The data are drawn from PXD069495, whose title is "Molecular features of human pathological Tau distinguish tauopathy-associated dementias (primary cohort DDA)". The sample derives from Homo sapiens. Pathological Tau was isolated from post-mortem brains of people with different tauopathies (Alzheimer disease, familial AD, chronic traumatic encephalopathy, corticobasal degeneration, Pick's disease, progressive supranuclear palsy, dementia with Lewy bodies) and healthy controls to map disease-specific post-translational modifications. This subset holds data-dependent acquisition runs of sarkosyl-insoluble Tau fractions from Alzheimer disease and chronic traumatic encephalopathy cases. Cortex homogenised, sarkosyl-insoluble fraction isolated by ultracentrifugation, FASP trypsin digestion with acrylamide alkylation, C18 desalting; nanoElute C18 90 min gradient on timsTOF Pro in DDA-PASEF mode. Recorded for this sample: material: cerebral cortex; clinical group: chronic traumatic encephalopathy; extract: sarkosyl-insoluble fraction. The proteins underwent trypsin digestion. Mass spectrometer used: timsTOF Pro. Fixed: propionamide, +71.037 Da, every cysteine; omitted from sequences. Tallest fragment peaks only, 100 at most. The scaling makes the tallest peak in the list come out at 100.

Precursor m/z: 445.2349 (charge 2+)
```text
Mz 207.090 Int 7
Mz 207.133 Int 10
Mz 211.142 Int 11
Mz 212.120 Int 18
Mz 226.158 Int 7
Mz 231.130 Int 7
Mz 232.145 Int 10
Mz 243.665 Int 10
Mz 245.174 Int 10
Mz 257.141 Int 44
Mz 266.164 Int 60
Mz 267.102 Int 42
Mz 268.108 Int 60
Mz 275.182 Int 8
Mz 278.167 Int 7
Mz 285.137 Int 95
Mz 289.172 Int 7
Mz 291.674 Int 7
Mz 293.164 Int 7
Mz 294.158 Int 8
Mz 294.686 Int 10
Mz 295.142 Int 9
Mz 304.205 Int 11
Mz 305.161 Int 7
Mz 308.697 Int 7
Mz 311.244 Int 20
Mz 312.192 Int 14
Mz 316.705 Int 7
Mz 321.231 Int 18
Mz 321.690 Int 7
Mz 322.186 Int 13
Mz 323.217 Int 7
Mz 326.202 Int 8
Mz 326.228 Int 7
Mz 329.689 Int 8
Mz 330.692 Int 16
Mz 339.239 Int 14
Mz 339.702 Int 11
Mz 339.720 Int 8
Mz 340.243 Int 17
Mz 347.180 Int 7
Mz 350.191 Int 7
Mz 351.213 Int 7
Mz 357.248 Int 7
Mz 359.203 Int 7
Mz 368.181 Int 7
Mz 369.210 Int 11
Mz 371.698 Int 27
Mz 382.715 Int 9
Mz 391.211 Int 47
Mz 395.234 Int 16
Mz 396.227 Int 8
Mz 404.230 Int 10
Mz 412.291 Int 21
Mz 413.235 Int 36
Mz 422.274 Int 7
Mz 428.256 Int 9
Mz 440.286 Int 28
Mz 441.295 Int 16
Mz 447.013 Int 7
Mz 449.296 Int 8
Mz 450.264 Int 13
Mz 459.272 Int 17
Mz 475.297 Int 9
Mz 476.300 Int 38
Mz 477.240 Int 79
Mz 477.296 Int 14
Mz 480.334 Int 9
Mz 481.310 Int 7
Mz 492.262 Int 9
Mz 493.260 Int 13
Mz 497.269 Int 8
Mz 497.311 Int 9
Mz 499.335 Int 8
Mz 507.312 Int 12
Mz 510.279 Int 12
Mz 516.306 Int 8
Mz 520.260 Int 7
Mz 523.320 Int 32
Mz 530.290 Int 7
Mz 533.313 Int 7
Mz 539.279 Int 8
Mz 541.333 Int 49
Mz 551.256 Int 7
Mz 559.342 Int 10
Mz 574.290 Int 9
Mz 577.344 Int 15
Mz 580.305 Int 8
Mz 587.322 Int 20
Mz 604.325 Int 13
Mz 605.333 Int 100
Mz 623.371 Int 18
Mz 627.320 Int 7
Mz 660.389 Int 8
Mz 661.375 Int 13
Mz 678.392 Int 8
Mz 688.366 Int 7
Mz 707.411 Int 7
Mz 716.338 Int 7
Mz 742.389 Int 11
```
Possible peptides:
  FHKPITM[Oxidation] (fairly confident, 95%)
Elemental formula: C41H64N10O10S | Calculated mass: 888.4528 Da | Mass error: +2.8 ppm | Explained intensity: 38% | Backbone bonds with an ion: 5 of 6 | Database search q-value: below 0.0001 | Precursor neutral mass: 888.455 Da | Specificity: one end was not made by the enzyme | Residues whose order the peaks leave open: T6-M7
Fragment annotation:
257.141 → a2
267.102 → y2
285.137 → b2
312.192 → b5++
339.239 → internal-KPI
339.702 → y6-CH4SO++
371.698 → y6++
413.235 → b3
440.286 → internal-KPIT
476.300 → internal-HKPI
477.240 → y4
493.260 → b4-NH3
510.279 → b4
587.322 → y5-H2O
605.333 → y5
623.371 → b5
742.389 → y6